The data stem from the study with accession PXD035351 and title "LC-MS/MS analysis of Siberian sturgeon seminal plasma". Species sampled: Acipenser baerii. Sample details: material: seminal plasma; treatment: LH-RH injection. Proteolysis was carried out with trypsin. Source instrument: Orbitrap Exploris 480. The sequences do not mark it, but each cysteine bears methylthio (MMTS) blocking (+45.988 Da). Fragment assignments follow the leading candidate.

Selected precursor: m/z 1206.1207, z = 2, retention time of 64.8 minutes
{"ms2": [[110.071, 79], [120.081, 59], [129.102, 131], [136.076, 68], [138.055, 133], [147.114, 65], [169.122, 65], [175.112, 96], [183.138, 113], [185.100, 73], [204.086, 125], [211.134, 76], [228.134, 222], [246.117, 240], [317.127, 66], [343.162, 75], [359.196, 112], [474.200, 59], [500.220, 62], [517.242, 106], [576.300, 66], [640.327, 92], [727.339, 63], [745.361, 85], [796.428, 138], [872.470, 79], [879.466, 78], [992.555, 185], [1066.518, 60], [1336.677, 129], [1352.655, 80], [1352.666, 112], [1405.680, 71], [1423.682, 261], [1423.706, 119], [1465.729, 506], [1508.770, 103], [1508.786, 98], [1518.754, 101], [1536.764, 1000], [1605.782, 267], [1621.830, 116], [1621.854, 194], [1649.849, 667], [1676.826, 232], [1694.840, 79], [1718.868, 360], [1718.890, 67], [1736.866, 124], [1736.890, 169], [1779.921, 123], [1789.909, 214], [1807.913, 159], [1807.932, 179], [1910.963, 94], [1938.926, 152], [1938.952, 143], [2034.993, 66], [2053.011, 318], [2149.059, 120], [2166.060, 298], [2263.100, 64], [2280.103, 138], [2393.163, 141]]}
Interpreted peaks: y14 = 1518.754, b6 = 640.327, b7 = 796.428, b9 = 992.555, b12 = 1336.677, b13 = 1465.729, b14 = 1536.764, b15 = 1649.849, b16 = 1736.890, b17 = 1807.913, b18 = 1938.952, b19 = 2053.011, b20 = 2166.060, b21 = 2280.103, y2-H2O = 228.134, y7-NH3 = 745.361, b16-H2O = 1718.868, b17-H2O = 1789.909, b19-H2O = 2034.993, b20-NH3 = 2149.059, b21-NH3 = 2263.100, a14 = 1508.770, a15 = 1621.854, a17 = 1779.921, a18 = 1910.963, internal AMN = 317.127, internal VQD = 343.162
Best candidate: LPSVQDRPVSQEEALSAMNLNL
Probability correct: 99%
Next best: none
Modified residues: none
Calculated monoisotopic mass: 2410.2162 Da
Matched intensity: 59%
Backbone bonds with an ion: 14 of 21
Precursor neutral mass: 2410.227 Da